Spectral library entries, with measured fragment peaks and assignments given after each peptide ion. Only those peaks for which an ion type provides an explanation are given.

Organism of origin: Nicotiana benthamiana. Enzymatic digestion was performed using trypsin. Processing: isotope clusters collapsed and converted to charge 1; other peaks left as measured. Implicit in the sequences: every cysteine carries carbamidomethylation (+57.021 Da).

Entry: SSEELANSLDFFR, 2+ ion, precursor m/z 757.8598
102.055=13 <imm(E)>
120.081=4 <imm(F)>
147.076=7 <a2>
157.061=11 <b2-H2O>
175.071=11 <b2>
175.119=14 <y1>
199.071=6 <SE-H2O internal>
215.139=4 <EL-CO internal>
217.082=6 <SE internal>
231.098=3 <EE-CO internal>
241.082=6 <EE-H2O internal>
243.134=5 <EL internal>
259.092=19 <EE internal>
286.103=26 <b3-H2O>
304.114=12 <b3>
322.187=8 <y2>
328.114=3 <SEE-H2O internal>
346.124=9 <SEE internal>
354.166=8 <EEL-H2O internal>
372.176=8 <EEL internal>
405.161=5 <a4>
415.146=12 <b4-H2O>
433.156=27 <b4>
469.256=25 <y3>
518.246=5 <a5>
528.230=4 <b5-H2O>
546.240=5 <b5>
584.283=17 <y4>
599.267=3 <b6-H2O>
617.278=3 <b6>
697.367=14 <y5>
784.399=29 <y6>
881.414=9 <y7-NH3>
898.442=64 <y7>
952.452=10 <y8-NH3>
969.479=100 <y8>
1065.537=4 <y9-NH3>
1082.563=41 <y9>
1193.585=3 <y10-H2O>
1211.605=17 <y10>
1340.646=4 <y11>
Match probability: 99%